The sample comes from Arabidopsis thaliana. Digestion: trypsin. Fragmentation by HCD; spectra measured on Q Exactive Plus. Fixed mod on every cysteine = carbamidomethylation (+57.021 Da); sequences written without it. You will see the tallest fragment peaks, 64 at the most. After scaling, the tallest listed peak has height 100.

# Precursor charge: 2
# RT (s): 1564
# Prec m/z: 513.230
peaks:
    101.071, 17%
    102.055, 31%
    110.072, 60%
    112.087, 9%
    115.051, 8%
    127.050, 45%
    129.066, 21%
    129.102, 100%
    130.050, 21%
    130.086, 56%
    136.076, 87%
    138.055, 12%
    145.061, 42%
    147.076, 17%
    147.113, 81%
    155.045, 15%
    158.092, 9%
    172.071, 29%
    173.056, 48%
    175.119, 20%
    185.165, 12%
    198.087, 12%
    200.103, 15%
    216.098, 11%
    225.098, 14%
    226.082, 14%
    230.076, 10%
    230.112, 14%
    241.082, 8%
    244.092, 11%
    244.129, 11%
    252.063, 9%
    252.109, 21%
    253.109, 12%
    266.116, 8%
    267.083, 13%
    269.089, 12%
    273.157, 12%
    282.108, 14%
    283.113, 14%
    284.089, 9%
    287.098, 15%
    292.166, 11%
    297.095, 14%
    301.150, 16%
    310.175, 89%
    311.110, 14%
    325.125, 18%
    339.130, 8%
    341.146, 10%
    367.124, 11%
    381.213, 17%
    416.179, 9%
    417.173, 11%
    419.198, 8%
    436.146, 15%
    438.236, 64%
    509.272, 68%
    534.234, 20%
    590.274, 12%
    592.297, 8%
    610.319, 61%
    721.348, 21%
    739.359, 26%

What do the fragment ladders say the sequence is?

Precursor m/z 513.230, charge 2+, neutral mass 1024.445 Da.

y series read C-terminus first; origin at water plus a proton (19.018):
y1 147.113: +128.095 = K
y2 310.175: +163.062 = Y
y3 381.213: +71.038 = A
y4 438.236: +57.023 = G
y5 509.272: +71.036 = A
y6 610.319: +101.047 = T
y7 739.359: +129.040 = E
Delta (MH+ - last y): 286.09 = a gap (residues unknown)

b series, N-terminal end first, starting from the mass of a proton (1.007):
b2 173.056: +172.049 = a gap that may be D + G (this step gives no order)
b3 287.098: +114.042 = N

Together the steps give <172.049>NETAGAYK, with each open stretch written as its mass.

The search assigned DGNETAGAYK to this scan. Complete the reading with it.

DG accounts for the 172.049 gap (calc. 172.048).
Peptide mass: 1024.446 Da (calculated).

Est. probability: 99%
Annotated peaks:
y1	147.113
y2	310.175
y3	381.213
y4	438.236
y5	509.272
y6	610.319
y7	739.359
b2	173.056
b3	287.098
y1-H2O	129.102
y1-NH3	130.086
y2-H2O	292.166
y7-H2O	721.348
b2-H2O	155.045
b3-H2O	269.089
a2	145.061
internal-AG-CO	101.071
internal-AG	129.066
internal-GN	172.071
internal-AGA	200.103
internal-NE-CO	216.098
internal-NE-H2O	226.082
internal-TAG	230.112
internal-NE	244.092
internal-TAGA	301.150
internal-NETA	416.179
imm E	102.055
imm Y	136.076